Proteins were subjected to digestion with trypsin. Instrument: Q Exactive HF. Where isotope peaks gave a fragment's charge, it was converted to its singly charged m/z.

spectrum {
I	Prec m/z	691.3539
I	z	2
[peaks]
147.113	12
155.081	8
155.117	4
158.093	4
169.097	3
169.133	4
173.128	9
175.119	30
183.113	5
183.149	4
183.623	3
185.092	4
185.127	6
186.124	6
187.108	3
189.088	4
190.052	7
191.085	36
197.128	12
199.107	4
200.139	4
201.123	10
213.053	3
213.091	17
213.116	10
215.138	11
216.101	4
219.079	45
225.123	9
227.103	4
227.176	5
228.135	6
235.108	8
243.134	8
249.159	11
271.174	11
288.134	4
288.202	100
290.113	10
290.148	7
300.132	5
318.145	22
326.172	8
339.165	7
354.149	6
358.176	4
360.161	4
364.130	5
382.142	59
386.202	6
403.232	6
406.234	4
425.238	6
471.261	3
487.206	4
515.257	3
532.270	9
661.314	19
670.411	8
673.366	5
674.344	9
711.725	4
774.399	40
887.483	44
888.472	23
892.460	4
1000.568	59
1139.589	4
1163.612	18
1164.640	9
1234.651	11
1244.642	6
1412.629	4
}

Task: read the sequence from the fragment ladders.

Since the precursor at m/z 691.3539 has charge 2+, its neutral mass is 1380.693 Da.

Reading the y ions from the C-terminus, with water plus a proton (19.018) as the start:
y1 175.119: +156.101 = R
y2 288.202: +113.083 = L/I
y3 403.232: +115.030 = D
y4 532.270: +129.038 = E
y5 661.314: +129.044 = E
y6 774.399: +113.085 = L/I
y7 887.483: +113.084 = L/I
y8 1000.568: +113.085 = L/I
The gap from the last y ion to the whole peptide (MH+) is 381.13, which corresponds to residues not identified by this step

b ions: N-terminus first, starting mass one proton (1.007):
b2 219.079: +218.072 = a gap that may be A + M(+15.99), or M + S (this step gives no order)
b3 382.142: +163.063 = Y

Putting the steps together: [218.072 Da]YLLLEEDLR. This is not a full sequence. L stands for leucine or isoleucine, which have the same mass.

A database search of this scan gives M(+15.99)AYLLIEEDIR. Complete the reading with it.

M(+15.99)A weighs 218.073, for the gap of 218.072.
The whole peptide comes to 1380.696 Da, against 1380.693 measured.

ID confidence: 0.99
Assigned peaks: 155.081 b2-64, 158.093 y1-17, 175.119 y1, 191.085 a2, 215.138 internal IE-28, 219.079 b2, 225.123 internal IE-18, 227.176 internal LL, 235.108 internal AY, 243.134 internal IE, 271.174 y2-17, 288.202 y2, 318.145 b3-64, 354.149 a3, 364.130 b3-18, 382.142 b3, 386.202 y3-17, 403.232 y3, 487.206 internal IEED, 532.270 y4, 661.314 y5, 774.399 y6, 887.483 y7, 1000.568 y8